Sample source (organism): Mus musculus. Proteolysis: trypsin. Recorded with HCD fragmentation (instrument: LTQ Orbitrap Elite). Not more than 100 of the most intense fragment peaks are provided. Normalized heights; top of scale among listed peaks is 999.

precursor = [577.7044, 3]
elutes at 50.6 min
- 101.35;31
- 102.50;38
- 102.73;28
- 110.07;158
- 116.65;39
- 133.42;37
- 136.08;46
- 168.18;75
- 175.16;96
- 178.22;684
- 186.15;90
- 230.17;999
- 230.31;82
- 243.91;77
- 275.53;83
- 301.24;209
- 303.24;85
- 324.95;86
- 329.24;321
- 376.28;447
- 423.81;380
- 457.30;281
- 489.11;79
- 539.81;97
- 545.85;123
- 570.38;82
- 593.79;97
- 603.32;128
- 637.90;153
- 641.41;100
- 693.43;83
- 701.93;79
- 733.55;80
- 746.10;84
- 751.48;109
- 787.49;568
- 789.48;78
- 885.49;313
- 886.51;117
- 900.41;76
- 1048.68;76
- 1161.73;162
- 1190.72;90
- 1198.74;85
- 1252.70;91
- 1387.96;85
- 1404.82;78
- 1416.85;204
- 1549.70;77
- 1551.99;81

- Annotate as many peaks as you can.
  {"y1 +K[TMT6plex]": 376.28, "y3++ +LK[TMT6plex]": 423.81, "y5++ +ED": 545.85, "y6 +A": 1161.73, "y7++ +L": 637.90, "y8++ +Q": 701.93, "b1 +[TMT6plex]-V": 329.24, "b2 +Q": 457.30, "b3 +L": 570.38, "b4 +A": 641.41, "b6 +ED": 885.49, "y8-NH3++": 693.43, "a1": 301.24, "intact tag": 230.17}

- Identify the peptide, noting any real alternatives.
  [TMT6plex]-VQLAEDLK[TMT6plex]K[TMT6plex]
Probability correct: 99%

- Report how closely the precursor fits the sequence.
  The m/z should be 577.7043 in theory, so the error is +0.2 ppm.

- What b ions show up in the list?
  b1, b2, b3, b4 and b6.